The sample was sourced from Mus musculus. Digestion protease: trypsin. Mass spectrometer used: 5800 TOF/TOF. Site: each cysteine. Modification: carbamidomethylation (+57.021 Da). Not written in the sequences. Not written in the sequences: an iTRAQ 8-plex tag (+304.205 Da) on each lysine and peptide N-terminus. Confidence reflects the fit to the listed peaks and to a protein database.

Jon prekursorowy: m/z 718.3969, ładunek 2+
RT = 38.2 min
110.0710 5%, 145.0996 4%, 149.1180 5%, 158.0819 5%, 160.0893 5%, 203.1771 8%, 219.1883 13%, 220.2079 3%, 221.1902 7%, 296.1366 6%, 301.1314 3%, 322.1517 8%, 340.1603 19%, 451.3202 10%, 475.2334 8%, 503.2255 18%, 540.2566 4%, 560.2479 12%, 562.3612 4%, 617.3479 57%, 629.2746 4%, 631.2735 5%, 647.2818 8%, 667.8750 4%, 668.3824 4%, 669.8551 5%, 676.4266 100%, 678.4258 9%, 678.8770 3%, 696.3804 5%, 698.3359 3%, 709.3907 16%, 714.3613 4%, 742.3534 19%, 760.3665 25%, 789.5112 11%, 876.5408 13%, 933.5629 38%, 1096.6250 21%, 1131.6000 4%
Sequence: none found